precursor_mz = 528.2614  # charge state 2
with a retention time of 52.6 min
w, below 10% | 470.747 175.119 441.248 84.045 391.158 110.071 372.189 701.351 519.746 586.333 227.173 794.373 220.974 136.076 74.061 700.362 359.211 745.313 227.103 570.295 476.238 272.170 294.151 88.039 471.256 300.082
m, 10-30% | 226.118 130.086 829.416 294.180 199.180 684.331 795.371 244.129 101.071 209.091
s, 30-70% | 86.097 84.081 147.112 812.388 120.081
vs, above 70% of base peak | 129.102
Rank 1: DKQNEFFK 99%
Monoisotopic mass: 1054.5084 Da; Mass error: -0.1 ppm; Cleavages seen: 7 of 7; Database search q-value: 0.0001; Neutral mass: 1054.508 Da; Stretches of unproven order: none
What each peak is:
y1: 147.112
y2: 294.180
y3: 441.248
y4: 570.295
y5: 684.331
y6: 812.388
y7 2+: 470.747
b2: 244.129
b3: 372.189
y1-H2O: 129.102
y1-NH3: 130.086
y6-H2O: 794.373
y6-NH3: 795.371
b2-H2O: 226.118
b2-NH3: 227.103
b6-NH3: 745.313
a1: 88.039
p-NH3 2+: 519.746
internal NEF: 391.158
E-H2O immonium: 84.045
K-NH3 immonium: 84.081
Q immonium: 101.071
F immonium: 120.081

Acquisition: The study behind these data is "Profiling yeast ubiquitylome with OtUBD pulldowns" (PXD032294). The biological material was derived from Saccharomyces cerevisiae. Sample conditions: material: whole cell lysate, affinity pulldown eluate; medium: YPD; time: mid-exponential phase. Digestion protease: trypsin. Mass spectrometer: Q Exactive.